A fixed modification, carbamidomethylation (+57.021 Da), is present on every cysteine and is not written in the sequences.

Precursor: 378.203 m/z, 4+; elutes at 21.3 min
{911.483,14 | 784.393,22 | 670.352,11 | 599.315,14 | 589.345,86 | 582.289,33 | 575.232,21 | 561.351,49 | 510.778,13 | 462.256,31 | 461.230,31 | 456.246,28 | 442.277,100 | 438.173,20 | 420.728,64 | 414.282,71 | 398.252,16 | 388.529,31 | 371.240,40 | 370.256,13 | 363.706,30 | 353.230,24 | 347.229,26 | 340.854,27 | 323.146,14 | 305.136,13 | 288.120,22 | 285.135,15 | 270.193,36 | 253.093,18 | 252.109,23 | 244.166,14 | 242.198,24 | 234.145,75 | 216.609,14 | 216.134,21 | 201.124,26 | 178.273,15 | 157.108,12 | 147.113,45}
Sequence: RITAFHNAHDLSK
Reliability: confident
Molecular formula: C66H104N22O19
Calculated mass: 1508.7848 Da
Backbone bonds with an ion: 11 of 12
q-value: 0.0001
Observed mass: 1508.783 Da
Residues whose order the peaks leave open: R1-I2
Peak labels:
{911.483,14 b8 | 784.393,22 y7 | 670.352,11 y6 | 599.315,14 y5 | 589.345,86 b5 | 582.289,33 b10²⁺ | 575.232,21 unassigned | 561.351,49 a5 | 510.778,13 unassigned | 462.256,31 y4 | 461.230,31 y8²⁺ | 456.246,28 b8²⁺ | 442.277,100 b4 | 438.173,20 int NAHD | 420.728,64 b7²⁺ | 414.282,71 a4 | 398.252,16 unassigned | 388.529,31 b10³⁺ | 371.240,40 b3 | 370.256,13 unassigned | 363.706,30 b6²⁺ | 353.230,24 b3-H2O | 347.229,26 y3 | 340.854,27 unassigned | 323.146,14 int HNA | 305.136,13 unassigned | 288.120,22 unassigned | 285.135,15 int FH | 270.193,36 b2 | 253.093,18 int HD | 252.109,23 int HN | 244.166,14 unassigned | 242.198,24 a2 | 234.145,75 y2 | 216.609,14 unassigned | 216.134,21 y2-H2O | 201.124,26 int LS | 178.273,15 unassigned | 157.108,12 unassigned | 147.113,45 y1}

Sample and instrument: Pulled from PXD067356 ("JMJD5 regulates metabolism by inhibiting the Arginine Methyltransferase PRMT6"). Species in the dataset: Homo sapiens and Mus musculus. Experimental condition: genotype: JMJD5 wild type. The enzyme used for digestion was trypsin. Acquired on Orbitrap Fusion Lumos with HCD.